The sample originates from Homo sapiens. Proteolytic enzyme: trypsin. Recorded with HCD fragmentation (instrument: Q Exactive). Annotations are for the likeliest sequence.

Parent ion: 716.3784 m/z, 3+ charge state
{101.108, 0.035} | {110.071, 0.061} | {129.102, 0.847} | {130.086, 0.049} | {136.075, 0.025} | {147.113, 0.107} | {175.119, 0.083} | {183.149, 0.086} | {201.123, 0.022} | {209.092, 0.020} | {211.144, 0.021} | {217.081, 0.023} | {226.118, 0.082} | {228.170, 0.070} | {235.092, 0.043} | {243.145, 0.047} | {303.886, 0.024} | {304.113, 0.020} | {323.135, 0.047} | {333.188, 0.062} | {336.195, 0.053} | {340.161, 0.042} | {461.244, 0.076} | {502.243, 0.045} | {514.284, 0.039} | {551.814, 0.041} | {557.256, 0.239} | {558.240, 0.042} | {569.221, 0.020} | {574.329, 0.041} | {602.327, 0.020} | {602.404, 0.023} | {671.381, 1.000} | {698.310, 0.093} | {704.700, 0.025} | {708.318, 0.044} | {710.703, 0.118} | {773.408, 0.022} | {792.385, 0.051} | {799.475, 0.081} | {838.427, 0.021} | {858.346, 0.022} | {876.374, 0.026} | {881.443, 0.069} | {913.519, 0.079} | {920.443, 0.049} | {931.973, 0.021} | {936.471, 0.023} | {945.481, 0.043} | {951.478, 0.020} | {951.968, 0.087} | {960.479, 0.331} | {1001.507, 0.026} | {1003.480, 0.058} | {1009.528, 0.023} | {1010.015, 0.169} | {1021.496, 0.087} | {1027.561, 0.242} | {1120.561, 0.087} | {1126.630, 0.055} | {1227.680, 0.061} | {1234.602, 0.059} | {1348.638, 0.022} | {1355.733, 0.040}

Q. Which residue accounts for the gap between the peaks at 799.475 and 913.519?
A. The gap is 114.044, which matches asparagine (N), residue mass 114.043.

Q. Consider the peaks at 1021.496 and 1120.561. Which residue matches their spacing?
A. A gap of 99.065 fits valine (V), residue mass 99.068.

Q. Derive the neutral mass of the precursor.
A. 2146.113 Da, from (m/z − 1.00728) × 3.

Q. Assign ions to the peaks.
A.
ion	m/z
y6	671.381
y17 2+	960.479
y9	1027.561
y18 2+	1010.015
p-NH3 3+	710.703
b9	1021.496
y17-NH3 2+	951.968
b10	1120.561
y1	175.119
y7	799.475
y8	913.519
y4	461.244
b2	228.170
y15 2+	881.443
y3	333.188
y11	1227.680
b11	1234.602
b9-H2O	1003.480
y10	1126.630
y6 2+	336.195
b7	792.385
b8	920.443
internal NK	243.145
b9-H2O 2+	502.243
y5	574.329
y12	1355.733
y9 2+	514.284
a1	101.108
y18-NH3 2+	1001.507
internal SE	217.081
b12	1348.638
internal TV	201.123
y13 2+	773.408
y16 2+	931.973
b2-NH3	211.144
y17-H2O 2+	951.478

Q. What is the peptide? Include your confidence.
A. KVGTSEW(+3.99)QTVNNKPIQGTR
Probability correct: 90%

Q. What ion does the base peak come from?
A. m/z 671.381 is due to y6, that is, the last 6 residues (PIQGTR), charge 1+.

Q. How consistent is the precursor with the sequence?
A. Calc. m/z 716.3783, error +0.1 ppm.

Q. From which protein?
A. Myomesin-3 (MYOM3, Q5VTT5), residues 639 to 657.

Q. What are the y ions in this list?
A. y1, y3, y4, y5, y6, y7, y8, y9, y10, y11, y12, y13, y15, y16, y17 and y18.